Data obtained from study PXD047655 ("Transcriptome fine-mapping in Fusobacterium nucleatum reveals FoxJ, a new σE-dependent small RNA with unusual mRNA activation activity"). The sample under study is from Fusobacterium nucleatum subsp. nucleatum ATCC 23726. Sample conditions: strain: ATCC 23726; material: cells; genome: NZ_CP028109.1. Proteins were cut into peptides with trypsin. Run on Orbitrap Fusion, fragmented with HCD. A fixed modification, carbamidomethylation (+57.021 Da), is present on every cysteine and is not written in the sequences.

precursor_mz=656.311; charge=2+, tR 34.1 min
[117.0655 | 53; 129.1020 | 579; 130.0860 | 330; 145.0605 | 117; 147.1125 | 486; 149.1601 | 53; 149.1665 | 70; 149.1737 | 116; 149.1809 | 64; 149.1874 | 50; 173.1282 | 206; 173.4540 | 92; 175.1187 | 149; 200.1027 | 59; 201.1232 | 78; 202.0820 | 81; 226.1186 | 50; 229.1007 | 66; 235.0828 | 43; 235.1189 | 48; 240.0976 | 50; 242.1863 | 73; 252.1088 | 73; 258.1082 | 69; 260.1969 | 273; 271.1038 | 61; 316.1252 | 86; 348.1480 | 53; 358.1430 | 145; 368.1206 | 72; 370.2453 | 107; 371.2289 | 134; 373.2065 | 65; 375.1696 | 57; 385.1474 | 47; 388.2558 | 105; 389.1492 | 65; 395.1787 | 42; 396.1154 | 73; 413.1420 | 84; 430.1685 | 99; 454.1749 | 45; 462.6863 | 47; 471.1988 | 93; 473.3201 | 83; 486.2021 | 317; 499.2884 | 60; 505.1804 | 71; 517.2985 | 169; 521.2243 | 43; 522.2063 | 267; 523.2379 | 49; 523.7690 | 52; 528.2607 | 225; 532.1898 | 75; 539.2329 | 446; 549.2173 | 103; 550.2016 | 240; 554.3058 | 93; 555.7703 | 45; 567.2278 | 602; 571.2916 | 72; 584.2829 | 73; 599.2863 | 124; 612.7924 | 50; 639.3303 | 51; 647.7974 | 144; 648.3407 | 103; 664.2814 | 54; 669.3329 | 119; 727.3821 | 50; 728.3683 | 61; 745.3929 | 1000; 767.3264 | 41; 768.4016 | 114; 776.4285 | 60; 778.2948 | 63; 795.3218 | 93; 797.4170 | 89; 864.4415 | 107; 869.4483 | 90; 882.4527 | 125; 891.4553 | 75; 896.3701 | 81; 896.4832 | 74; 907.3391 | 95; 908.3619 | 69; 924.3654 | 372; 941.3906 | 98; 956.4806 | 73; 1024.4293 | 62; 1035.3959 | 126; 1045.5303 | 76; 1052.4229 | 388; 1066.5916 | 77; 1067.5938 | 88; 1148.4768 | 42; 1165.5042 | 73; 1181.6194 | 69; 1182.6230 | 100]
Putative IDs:
1. SGGNNHPMEQLK | 0.99
Modified residues: none
Calculated monoisotopic mass: 1310.6037 Da
Matched intensity: 68%
Source protein: Oligopeptidase F (pepF, D5REC7)
Taxon: Fusobacterium nucleatum
Stretches of unproven order: none
Peak identities: 745.3929 (y6), 567.2278 (b6), 129.1020 (y1-H2O), 147.1125 (y1), 539.2329 (a6), 1052.4229 (b10), 924.3654 (b9), 130.0860 (y1-NH3), 486.2021 (PMEQ internal), 260.1969 (y2), 550.2016 (b6-NH3), 517.2985 (y4), 358.1430 (PME internal), 647.7974 (parent-NH3²⁺), 371.2289 (y3-NH3), 1035.3959 (b10-NH3), 882.4527 (y7), 599.2863 (PMEQL internal), 145.0605 (b2), 370.2453 (y3-H2O), 864.4415 (y7-H2O), 388.2558 (y3), 648.3407 (y5), 549.2173 (b6-H2O), 430.1685 (b5), 907.3391 (b9-NH3), 795.3218 (b8), 316.1252 (b4), 413.1420 (b5-NH3), 202.0820 (b3), 896.3701 (a9), 1165.5042 (b11), 252.1088 (NH internal), 584.2829 (y10²⁺), 242.1863 (y2-H2O), 258.1082 (EQ internal), 229.1007 (PM internal), 389.1492 (MEQ internal), 778.2948 (b8-NH3), 1024.4293 (a10), 728.3683 (y6-NH3), 499.2884 (y4-H2O), 664.2814 (b7), 117.0655 (a2), 612.7924 (y11²⁺), 727.3821 (y6-H2O), 240.0976 (EQ-H2O internal), 235.1189 (HP internal), 462.6863 (b9²⁺), 454.1749 (b9-NH3²⁺), 555.7703 (y9²⁺), 1148.4768 (b11-NH3), 767.3264 (a8)